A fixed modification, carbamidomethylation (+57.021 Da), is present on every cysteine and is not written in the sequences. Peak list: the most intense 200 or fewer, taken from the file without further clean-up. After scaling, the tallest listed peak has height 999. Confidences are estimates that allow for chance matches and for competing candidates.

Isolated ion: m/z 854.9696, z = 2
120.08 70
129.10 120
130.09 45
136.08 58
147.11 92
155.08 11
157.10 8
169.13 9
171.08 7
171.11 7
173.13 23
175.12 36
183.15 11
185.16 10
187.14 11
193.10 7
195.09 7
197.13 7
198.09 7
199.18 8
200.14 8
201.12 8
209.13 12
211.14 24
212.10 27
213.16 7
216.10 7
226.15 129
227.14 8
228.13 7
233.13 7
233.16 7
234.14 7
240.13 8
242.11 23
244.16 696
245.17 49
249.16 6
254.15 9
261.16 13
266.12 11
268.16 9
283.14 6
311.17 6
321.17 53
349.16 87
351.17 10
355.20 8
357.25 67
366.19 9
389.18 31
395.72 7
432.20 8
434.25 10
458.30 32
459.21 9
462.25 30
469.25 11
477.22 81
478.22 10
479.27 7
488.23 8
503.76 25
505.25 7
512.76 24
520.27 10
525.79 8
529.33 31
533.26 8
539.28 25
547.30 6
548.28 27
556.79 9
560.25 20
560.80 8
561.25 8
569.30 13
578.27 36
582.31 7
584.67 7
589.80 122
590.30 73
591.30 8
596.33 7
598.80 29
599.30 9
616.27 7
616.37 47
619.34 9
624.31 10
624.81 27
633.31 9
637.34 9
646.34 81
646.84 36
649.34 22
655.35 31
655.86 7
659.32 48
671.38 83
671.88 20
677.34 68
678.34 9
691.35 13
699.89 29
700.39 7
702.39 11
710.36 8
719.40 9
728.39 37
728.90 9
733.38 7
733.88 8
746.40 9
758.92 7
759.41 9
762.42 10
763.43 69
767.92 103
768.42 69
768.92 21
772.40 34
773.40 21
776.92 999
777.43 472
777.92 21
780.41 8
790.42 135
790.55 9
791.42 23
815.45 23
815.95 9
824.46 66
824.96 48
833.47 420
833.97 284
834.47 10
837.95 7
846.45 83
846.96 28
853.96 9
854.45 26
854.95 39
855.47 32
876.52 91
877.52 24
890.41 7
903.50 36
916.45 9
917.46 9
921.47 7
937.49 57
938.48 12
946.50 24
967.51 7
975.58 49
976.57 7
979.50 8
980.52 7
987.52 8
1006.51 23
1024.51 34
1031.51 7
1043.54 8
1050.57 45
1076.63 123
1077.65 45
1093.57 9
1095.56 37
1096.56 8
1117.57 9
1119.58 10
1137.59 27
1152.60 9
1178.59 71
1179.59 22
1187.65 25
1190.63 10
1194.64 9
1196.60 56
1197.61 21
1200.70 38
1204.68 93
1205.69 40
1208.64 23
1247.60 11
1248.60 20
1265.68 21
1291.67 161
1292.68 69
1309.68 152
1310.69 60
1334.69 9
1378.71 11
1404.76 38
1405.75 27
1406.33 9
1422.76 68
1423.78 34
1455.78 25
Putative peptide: [Carbamyl]-LPGGHQTVLFSATLPK, probability 0.99
Mods: carbamylation on the N-terminus | Molecular formula: C78H125N21O22 | Theoretical neutral mass: 1707.9308 Da | Mass error: -3.6 ppm | Share of listed intensity explained: 53% | Bond coverage: 15 of 15 | Protein's organism: Homo sapiens | Measured neutral mass: 1707.925 Da
Peaks accounted for:
immonium F: 120.08
a1: 129.10
y1-NH3: 130.09
y1: 147.11
int. PG: 155.08
b1: 157.10
int. TV-CO: 173.13
int. LP-CO: 183.15
int. VL-CO: 185.16
int. GH: 195.09
int. TV: 201.12
int. LP: 211.14
int. PGG: 212.10
int. VL: 213.16
a2: 226.15
y2-NH3: 227.14
int. LF-CO: 233.16
y2: 244.16
y2 iso1: 245.17
b2: 254.15
int. LF: 261.16
int. HQ: 266.12
b3: 311.17
int. PGGH: 349.16
y3: 357.25
y4: 458.30
int. PGGHQ: 477.22
int. PGGHQ iso1: 478.22
b5: 505.25
y5: 529.33
int. PGGHQT: 578.27
b6-NH3: 616.27
y6: 616.37
b6: 633.31
y12++: 671.38
y12++ iso1: 671.88
y13++: 699.89
y13++ iso1: 700.39
y14-H2O++: 719.40
y14++: 728.39
b14++: 733.38
b14++ iso1: 733.88
y7-NH3: 746.40
y7: 763.43
y15-H2O++: 767.92
y15-H2O++ iso1: 768.42
y15-H2O++ iso2: 768.92
y15++: 776.92
y15++ iso1: 777.43
y15++ iso2: 777.92
precursor-NH3++: 846.45
precursor-NH3++ iso1: 846.96
y8: 876.52
y8 iso1: 877.52
b9: 946.50
y9: 975.58
y10: 1076.63
b10: 1093.57
y11-NH3: 1187.65
y11: 1204.68
y11 iso1: 1205.69
b13-H2O: 1334.69
y14: 1455.78

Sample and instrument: This one is from Homo sapiens. Experimental condition: run type: fraction series; strain: HEK293; material: cells; dose: 1 mg peptide; fraction: 06. For digestion, trypsin was used. Ions fragmented via HCD.